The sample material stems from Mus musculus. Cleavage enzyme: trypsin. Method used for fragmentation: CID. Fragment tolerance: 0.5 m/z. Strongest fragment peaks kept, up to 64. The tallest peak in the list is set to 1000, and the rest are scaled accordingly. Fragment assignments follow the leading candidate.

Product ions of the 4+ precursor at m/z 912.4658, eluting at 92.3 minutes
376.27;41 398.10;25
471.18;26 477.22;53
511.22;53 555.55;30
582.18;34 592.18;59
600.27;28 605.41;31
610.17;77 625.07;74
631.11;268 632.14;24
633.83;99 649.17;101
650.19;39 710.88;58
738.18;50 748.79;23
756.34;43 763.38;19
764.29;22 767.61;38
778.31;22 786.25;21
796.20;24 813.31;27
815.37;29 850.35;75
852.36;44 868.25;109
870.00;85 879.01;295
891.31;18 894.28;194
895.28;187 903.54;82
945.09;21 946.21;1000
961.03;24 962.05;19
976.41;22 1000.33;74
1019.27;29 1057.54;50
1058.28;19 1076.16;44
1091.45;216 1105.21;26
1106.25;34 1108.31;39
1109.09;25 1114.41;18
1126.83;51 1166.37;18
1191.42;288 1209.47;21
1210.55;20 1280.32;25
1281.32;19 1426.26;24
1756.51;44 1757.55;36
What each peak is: y1 376.27, y2 477.22, y3 592.18, y4 649.17, y5 796.20, y9^2+ 633.83, y11^2+ 748.79, y13 1756.51, y13^2+ 879.01, y14^2+ 1057.54, b4 756.34, b5 813.31, b6 976.41, b12^2+ 946.21, b14^2+ 1076.16, b16^2+ 1191.42, b20^2+ 1426.26, y4-H2O 631.11, y5-H2O 778.31, y6-NH3 894.28, y13-H2O^2+ 870.00, b2-H2O 511.22, y4 iso1 650.19, y13 iso1 1757.55
Shortlist:
1. [TMT6plex]-WINIGYEGEELK[TMT6plex]PYTEPEEDFGDTK[TMT6plex], probability 99%
Formula: C158[13C]12H251N32[15N]3O53 | Calculated mass: 3645.8335 Da | Precursor error: +0.2 ppm | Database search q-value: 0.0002 | Organism: Mus musculus | Neutral mass: 3645.834 Da | Order not shown by the fragments: W1-I4, E7-L11, P13-Y14, T15-E16, P17-D20